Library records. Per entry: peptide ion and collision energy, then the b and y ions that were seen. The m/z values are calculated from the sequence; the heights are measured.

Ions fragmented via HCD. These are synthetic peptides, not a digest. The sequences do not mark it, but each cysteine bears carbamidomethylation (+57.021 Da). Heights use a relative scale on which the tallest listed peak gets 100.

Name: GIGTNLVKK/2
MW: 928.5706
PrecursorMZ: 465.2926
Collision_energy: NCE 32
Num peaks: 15
147.113 12 y1
171.113 17 b2
228.134 6 b3
275.208 20 y2
329.182 3 b4
351.729 2 y6^2
374.276 9 y3
380.240 14 y7^2
436.782 5 y8^2
487.360 5 y4
556.309 1 b6
601.403 9 y5
655.377 1 b7
702.451 8 y6
759.472 100 y7

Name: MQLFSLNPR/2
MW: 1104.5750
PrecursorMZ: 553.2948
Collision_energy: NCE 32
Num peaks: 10
175.119 2 y1
260.106 58 b2
272.172 10 y2
373.190 13 b3
386.215 7 y3
499.299 9 y4
586.331 35 y5
733.399 67 y6
846.483 100 y7
974.542 8 y8

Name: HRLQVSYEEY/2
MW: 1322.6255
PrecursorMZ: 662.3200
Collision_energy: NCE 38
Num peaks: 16
182.081 100 y1
294.167 36 b2
311.124 3 y2
317.693 29 b5^2
361.209 68 b6^2
407.251 12 b3
442.741 11 b7^2
507.262 6 b8^2
535.310 60 b4
571.783 1 b9^2
634.378 40 b5
721.410 69 b6
884.474 42 b7
1013.516 52 b8
1142.559 12 b9
1186.574 3 y9

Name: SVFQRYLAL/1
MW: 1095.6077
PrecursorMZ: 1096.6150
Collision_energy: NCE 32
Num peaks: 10
132.102 6 y1
187.108 10 b2
334.176 13 b3
462.235 12 b4
618.336 100 b5
635.388 14 y5
763.446 12 y6
781.399 22 b6
894.483 19 b7
965.520 50 b8

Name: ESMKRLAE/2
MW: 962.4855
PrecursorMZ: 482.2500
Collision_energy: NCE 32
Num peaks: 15
148.060 44 y1
217.082 17 b2
219.098 28 y2
308.692 11 y5^2
373.205 6 b6^2
374.213 33 y6^2
408.723 53 b7^2
417.729 94 y7^2
488.283 67 y4
616.378 100 y5
632.318 6 b5
745.403 3 b6
747.418 69 y6
816.440 11 b7
834.450 31 y7

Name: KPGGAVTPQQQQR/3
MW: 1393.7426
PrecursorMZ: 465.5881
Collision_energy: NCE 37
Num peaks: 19
175.119 26 y1
226.155 8 b2
283.176 6 b3
303.178 17 y2
306.179 3 b7^2
340.198 3 b4
344.180 1 y5^2
392.707 29 y6^2
411.235 40 b5
431.236 41 y3
443.230 1 y7^2
510.303 75 b6
559.295 100 y4
611.351 68 b7
687.353 45 y5
708.404 1 b8
784.406 59 y6
836.462 4 b9
885.454 1 y7

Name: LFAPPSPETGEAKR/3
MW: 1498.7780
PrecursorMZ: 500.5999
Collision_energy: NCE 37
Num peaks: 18
175.119 25 y1
261.160 56 b2
280.661 1 y5^2
303.214 3 y2
331.185 5 y6^2
332.197 6 b3
374.251 15 y3
444.233 66 y8^2
487.749 21 y9^2
503.294 5 y4
536.275 24 y10^2
560.315 20 y5
584.801 100 y11^2
661.363 39 y6
790.405 17 y7
887.458 66 y8
974.490 29 y9
1071.543 73 y10